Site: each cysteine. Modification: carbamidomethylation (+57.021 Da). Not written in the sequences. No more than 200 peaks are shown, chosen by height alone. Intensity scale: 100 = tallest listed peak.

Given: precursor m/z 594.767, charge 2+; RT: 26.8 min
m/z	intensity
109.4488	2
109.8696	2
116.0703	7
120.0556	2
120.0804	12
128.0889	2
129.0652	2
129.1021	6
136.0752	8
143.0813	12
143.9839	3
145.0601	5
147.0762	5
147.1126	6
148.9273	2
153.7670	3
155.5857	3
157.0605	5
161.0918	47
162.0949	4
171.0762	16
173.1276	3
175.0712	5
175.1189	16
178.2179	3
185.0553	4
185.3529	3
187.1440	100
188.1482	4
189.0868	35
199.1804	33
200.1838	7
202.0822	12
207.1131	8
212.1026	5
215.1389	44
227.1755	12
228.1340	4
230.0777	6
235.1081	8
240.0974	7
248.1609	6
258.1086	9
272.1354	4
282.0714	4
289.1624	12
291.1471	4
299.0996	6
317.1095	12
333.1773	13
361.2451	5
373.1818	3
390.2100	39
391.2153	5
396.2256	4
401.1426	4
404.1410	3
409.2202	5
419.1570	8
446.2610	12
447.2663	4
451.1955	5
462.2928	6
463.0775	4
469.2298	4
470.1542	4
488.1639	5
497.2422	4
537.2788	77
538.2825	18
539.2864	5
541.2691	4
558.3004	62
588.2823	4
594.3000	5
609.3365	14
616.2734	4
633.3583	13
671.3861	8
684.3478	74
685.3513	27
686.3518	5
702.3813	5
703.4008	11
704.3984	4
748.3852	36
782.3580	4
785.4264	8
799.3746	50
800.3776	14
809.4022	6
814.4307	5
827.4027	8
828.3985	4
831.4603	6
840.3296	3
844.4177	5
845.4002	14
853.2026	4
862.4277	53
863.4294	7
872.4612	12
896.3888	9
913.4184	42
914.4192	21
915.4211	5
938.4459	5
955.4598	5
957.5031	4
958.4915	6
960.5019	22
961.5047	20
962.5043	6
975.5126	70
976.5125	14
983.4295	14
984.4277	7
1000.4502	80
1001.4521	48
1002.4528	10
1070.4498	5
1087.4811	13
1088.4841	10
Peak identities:
120.0804: imm(F)
147.0762: internal SS-CO
157.0605: internal SS-H2O
161.0918: a2
162.0949: a2 isotope
171.0762: b2-H2O
175.0712: internal SS
175.1189: y1
189.0868: b2
202.0822: internal SN
230.0777: internal ND
258.1086: b3-H2O
272.1354: y2-NH3
289.1624: y2
299.0996: internal SND-H2O
317.1095: internal SND
373.1818: y3-NH3
390.2100: y3
391.2153: y3 isotope
404.1410: internal SSND
488.1639: b5-NH3
537.2788: y4
538.2825: y4 isotope
539.2864: y4 2nd isotope
684.3478: y5
685.3513: y5 isotope
686.3518: y5 2nd isotope
799.3746: y6
800.3776: y6 isotope
896.3888: y7-NH3
913.4184: y7
914.4192: y7 isotope
915.4211: y7 2nd isotope
983.4295: y8-NH3
984.4277: y8-NH3 isotope
1000.4502: y8
1001.4521: y8 isotope
1002.4528: y8 2nd isotope
1070.4498: y9-NH3
1087.4811: y9
1088.4841: y9 isotope
Candidate peptides:
* TSSNDFFTNR [0.99]
Mods: none | Chemical formula: C50H73N15O19 | Share of listed intensity explained: 48% | Taxon: Flavobacterium johnsoniae | Neutral mass: 1187.519 Da | Stretches of unproven order: none
Likely co-fragmented peptide: LIEQTGVIGEK, 2+, precursor 593.84. Ions: y1 147.1126, b2 227.1755, y3 333.1773, y4 446.2610, y7 703.4008, y8 831.4603, y9 960.5019

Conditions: Species of origin: Flavobacterium johnsoniae UW101. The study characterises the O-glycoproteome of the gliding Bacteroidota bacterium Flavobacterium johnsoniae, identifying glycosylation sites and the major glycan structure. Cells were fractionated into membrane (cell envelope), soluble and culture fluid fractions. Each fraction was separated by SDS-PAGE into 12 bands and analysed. Experimental condition: strain: UW101; extract: SDS-PAGE gel bands, trypsin digest. The digesting enzyme was trypsin. Instrument | Orbitrap Fusion Lumos.